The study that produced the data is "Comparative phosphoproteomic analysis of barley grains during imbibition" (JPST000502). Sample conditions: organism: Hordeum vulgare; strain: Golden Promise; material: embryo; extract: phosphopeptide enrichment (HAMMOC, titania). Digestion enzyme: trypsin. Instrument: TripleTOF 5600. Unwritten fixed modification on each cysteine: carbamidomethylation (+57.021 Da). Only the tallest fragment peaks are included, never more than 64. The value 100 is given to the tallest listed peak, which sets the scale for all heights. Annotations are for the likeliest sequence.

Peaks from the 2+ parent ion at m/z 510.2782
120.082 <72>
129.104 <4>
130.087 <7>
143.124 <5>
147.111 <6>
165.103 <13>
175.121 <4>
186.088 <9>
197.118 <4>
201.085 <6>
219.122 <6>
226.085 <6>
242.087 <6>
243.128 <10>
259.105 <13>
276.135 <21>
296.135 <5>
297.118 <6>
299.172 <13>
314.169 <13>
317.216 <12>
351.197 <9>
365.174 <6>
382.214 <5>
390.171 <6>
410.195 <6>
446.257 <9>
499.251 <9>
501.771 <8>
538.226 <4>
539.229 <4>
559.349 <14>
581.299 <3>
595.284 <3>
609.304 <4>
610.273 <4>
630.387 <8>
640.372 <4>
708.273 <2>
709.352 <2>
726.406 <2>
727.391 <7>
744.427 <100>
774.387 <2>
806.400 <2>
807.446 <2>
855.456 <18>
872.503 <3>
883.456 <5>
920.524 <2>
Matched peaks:
147.11: y(1) +K
317.22: y(3) +AV
446.26: y(4) +E
559.35: y(5) +L
630.39: y(6) +A
744.43: y(7) +N
276.14: b(2) +FQ
390.17: b(3) +N
774.39: b(7)
129.10: y(1)-H2O
130.09: y(1)-NH3
726.41: y(7)-H2O
727.39: y(7)-NH3
855.46: y(8)-NH3
259.11: b(2)-NH3
501.77: prec-NH3^2
186.09: int(NA)
201.09: int(EA)
299.17: int(NAL)
314.17: int(ALE)
120.08: F immonium
Ranking:
1. FQNALEAVK (near certain, 99%)
Monoisotopic mass: 1018.5447 Da
Error: -2.8 ppm
Matched intensity: 72%
Measured neutral mass: 1018.542 Da